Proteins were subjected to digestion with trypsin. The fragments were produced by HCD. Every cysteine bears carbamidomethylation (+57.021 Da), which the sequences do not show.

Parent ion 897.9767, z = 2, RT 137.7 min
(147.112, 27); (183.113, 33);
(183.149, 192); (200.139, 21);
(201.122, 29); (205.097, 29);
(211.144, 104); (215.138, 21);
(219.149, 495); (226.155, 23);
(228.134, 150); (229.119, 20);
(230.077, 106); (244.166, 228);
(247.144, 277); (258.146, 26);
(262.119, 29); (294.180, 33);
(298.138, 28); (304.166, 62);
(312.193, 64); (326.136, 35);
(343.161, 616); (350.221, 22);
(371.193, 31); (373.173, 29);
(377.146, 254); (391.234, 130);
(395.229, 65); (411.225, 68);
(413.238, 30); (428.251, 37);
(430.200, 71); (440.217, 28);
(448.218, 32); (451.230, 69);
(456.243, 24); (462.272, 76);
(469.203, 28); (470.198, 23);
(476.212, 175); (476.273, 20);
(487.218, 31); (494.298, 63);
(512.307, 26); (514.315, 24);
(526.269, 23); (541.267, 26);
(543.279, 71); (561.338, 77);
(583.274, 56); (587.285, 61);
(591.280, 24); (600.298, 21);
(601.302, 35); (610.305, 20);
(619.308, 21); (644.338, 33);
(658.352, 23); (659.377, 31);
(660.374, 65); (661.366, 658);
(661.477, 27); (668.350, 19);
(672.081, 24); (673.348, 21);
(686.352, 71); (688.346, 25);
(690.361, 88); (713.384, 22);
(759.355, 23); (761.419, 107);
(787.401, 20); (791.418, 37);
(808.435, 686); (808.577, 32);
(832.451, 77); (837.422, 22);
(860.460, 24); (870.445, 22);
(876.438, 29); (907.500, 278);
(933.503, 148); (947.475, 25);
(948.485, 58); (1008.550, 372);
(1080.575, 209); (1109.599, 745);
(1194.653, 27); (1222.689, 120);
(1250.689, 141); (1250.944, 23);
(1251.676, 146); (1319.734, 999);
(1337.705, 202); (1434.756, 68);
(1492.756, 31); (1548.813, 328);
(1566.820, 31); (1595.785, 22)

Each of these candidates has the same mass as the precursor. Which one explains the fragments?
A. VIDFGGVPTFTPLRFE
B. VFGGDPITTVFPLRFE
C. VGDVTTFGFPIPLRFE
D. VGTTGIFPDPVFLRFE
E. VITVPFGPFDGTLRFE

B fits best. For the b and y ions, the match counts are 2 for A, 16 for B, 3 for C, 4 for D and 3 for E.

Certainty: 99%
Explained peaks: 1319.734 [y11] | 1109.599 [y9] | 808.435 [y6] | 661.366 [y5] | 219.149 [a2] | 1008.550 [y8] | 1548.813 [y14] | 907.500 [y7] | 247.144 [b2] | 377.146 [internal FGGD] | 183.149 [internal PI-CO] | 476.212 [b5] | 1222.689 [y10] | 230.077 [internal GGD] | 211.144 [internal PI] | 686.352 [b7] | 451.230 [y3] | 1434.756 [y12] | 660.374 [y11 2+] | 312.193 [internal PIT] | 304.166 [b3] | 294.180 [internal PIT-H2O] | 644.338 [y5-NH3] | 183.113 [internal TV-H2O] | 448.218 [a5] | 659.377 [internal PITTVF] | 413.238 [internal PITT] | 262.119 [internal FGG] | 201.122 [internal TV] | 205.097 [internal FG] | 512.307 [internal PITTV] | 514.315 [internal FPLR] | 658.352 [a7] | 215.138 [internal IT] | 787.401 [b8]